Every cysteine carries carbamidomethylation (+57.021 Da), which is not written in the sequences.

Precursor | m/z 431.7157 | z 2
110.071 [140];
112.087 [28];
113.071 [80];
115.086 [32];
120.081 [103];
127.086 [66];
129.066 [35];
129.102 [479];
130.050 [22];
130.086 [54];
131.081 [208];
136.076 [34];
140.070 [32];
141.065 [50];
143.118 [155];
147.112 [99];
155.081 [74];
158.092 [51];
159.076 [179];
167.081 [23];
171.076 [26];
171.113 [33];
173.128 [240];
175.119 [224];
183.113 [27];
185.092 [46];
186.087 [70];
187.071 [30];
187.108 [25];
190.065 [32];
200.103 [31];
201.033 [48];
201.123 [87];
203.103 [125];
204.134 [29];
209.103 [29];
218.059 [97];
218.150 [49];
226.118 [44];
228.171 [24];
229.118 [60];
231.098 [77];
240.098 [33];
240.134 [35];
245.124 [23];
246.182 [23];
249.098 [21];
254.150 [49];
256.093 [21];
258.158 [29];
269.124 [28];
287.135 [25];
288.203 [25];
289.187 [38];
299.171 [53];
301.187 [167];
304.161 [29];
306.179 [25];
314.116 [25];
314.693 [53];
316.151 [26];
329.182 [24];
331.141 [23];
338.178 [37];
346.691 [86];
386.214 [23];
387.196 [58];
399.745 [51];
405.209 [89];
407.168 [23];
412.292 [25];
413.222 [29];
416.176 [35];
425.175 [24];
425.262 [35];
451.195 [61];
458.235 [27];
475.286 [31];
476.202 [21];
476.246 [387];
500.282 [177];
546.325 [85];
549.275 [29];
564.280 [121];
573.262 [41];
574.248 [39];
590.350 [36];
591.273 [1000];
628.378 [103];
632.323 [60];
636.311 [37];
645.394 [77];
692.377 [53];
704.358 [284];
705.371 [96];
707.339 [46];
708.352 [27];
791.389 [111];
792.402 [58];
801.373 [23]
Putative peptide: ASIDATER - 99%
Modifications: none; Formula: C34H59N11O15; Theoretical neutral mass: 861.4192 Da; Mass error: -2.7 ppm; Explained intensity: 38%; Bonds covered: 7 of 7; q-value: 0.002; Order not shown by the fragments: none
Assignments: y(5)+ 591.273, y(4)+ 476.246, y(6)+ 704.358, y(1)+ 175.119, a(2)+ 131.081, b(2)+ 159.076, y(7)+ 791.389, y(3)+ 405.209, y(3)-H2O+ 387.196, y(1)-NH3+ 158.092, b(2)-H2O+ 141.065, b(3)-H2O+ 254.150, y(5)-H2O+ 573.262, y(5)-NH3+ 574.248, y(2)+ 304.161, Imm-R-NH3 112.087, y(4)-H2O+ 458.235, SID internal 316.151, y(2)-NH3+ 287.135

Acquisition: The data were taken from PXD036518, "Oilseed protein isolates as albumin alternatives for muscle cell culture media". Recorded for this sample: organism: Brassica napus; material: rapeseed protein isolate; extract: alkaline extraction, acid precipitation, soluble at pH 7.2, ultrafiltration 3 kDa. Digestion: trypsin. The peptide ions were fragmented by HCD; the mass spectrometer was Orbitrap Exploris 480.